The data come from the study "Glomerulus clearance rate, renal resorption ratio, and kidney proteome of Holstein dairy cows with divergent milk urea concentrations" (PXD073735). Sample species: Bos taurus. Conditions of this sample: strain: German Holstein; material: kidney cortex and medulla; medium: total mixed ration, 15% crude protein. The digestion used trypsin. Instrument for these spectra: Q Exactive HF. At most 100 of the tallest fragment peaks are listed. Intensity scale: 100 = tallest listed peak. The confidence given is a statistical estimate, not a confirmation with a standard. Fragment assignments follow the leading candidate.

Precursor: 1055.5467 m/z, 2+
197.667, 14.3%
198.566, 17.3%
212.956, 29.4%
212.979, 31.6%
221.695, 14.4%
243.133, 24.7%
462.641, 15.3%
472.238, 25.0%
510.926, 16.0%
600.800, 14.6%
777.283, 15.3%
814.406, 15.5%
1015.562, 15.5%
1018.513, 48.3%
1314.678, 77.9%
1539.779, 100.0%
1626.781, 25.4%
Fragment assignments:
m/z 1018.513: y10
m/z 1314.678: y13
m/z 1539.779: y16
m/z 243.133: b2
m/z 600.800: y12-NH3²⁺
Best hit: LEVAASPGAPAQPVAMSLSADK 60%; else something else 40%
Observed mass: 2109.079 Da